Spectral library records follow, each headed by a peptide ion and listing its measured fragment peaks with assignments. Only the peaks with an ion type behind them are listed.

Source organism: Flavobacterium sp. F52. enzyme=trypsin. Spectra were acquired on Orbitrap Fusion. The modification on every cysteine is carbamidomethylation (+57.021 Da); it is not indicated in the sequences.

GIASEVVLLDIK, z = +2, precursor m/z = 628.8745
229.119	5 internal EV
242.153	9 b3
270.109	22 internal ASE-H2O
288.119	13 internal ASE
316.149	15 internal SEV
329.186	11 b4
342.203	12 internal LLD
375.223	35 y3
387.189	23 internal ASEV
415.217	6 internal SEVV
440.215	8 b5-H2O
441.271	10 internal EVVL
458.220	12 b5
488.309	43 y4
499.296	5 y9-H2O²⁺
534.815	10 y10-H2O²⁺
539.283	6 b6-H2O
557.297	10 b6
601.389	89 y5
619.869	22 parent-H2O²⁺
656.365	5 b7
700.457	89 y6
799.526	100 y7
928.574	44 y8
1015.600	57 y9
1086.635	69 y10
Confidence in the match: near certain

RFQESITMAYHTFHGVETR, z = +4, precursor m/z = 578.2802
431.722	12 b7²⁺
432.234	22 b3
473.740	13 y8²⁺
483.556	16 y12³⁺
517.240	12 y13³⁺
517.578	19 y13³⁺ iso1
533.260	21 y9-H2O²⁺
542.268	25 y9²⁺
542.770	28 y9²⁺ iso1
561.275	43 b4
561.293	47 y5
573.776	19 parent-H2O⁴⁺
614.798	20 y10-H2O²⁺
620.308	18 a5
623.798	57 y10²⁺
630.302	28 b5-H2O
635.963	19 b16³⁺
648.308	100 b5
659.318	88 y11²⁺
698.354	13 y6
715.831	12 y12-H2O²⁺
724.838	43 y12²⁺
725.340	76 y12²⁺ iso1
761.389	56 b6
766.850	12 y13-NH3²⁺
775.364	59 y13²⁺
775.862	80 y13²⁺ iso1
845.424	24 y7
862.436	36 b7
875.414	12 b14²⁺
946.469	17 y8
Confidence in the match: near certain